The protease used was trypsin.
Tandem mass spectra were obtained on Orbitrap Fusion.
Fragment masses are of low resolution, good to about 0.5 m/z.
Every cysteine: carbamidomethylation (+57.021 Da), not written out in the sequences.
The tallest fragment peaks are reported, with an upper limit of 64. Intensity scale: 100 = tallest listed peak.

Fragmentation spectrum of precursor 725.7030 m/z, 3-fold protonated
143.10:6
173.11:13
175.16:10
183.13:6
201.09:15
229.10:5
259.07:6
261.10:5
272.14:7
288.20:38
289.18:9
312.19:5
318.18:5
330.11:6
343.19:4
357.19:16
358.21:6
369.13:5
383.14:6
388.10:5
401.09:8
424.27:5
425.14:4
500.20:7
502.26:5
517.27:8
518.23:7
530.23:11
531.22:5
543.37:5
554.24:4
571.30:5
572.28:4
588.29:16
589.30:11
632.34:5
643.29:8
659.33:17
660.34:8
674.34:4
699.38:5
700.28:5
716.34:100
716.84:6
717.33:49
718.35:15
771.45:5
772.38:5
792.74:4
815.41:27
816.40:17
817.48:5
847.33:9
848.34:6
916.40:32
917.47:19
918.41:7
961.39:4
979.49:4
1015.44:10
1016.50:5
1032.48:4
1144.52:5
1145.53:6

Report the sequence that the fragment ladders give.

The neutral mass is 2174.087 Da for the 3+ precursor at m/z 725.7030.

From a start of water plus a proton (19.018), the y ions read from the C-terminal end:
y1 175.16: +156.14 = R
y2 288.20: +113.04 = L/I
y4 517.27: +229.07 = a gap consistent with D + N, or K/Q + T
y5 588.29: +71.02 = A
y6 659.33: +71.04 = A
y7 716.34: +57.01 = G
y8 815.41: +99.07 = V
y9 916.40: +100.99 = T
y10 1015.44: +99.04 = V
y11 1144.52: +129.08 = E
Gap between the last y ion and the whole peptide (MH+): 1030.57 = an unassigned stretch

b ions in order from the N-terminus, measured from a proton (1.007):
b2 143.10: +142.09 = tentatively A + A
b3 272.14: +129.04 = E
b4 401.09: +128.95 = E
b5 530.23: +129.14 = E
b6 643.29: +113.06 = L/I
b8 847.33: +204.04 = a gap consistent with F + G, or G + M(+15.99)

Joining the ladders at b 847.33 and y 1144.52: 184.25 = a gap consistent with A + L/I, or P + S

The steps fix <142.09>EEEL<204.04><184.25>EVTVGAA<229.07>LR, where a mass stands for residues that they leave open. Any L could be I.

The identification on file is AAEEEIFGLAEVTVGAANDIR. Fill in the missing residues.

142.09 Da is AA, whose residues add up to 142.074.
204.04 Da is FG, whose residues add up to 204.090.
184.25 Da is LA, whose residues add up to 184.121.
229.07 Da is ND, whose residues add up to 229.070.
Whole peptide: calculated 2174.086 Da, measured 2174.087.

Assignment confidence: secure, 99%
Identified fragments: y1 175.16 | y2 288.20 | y4 517.27 | y5 588.29 | y6 659.33 | y7 716.34 | y8 815.41 | y9 916.40 | y10 1015.44 | y11 1144.52 | b2 143.10 | b3 272.14 | b4 401.09 | b4^2+ 201.09 | b5 530.23 | b6 643.29 | b8 847.33 | y4-NH3 500.20 | y5-NH3 571.30 | y7-NH3 699.38 | b4-H2O 383.14 | y6 M+1 660.34 | y8 M+1 816.40 | b8 M+1 848.34 | y9 M+1 917.47 | y10 M+1 1016.50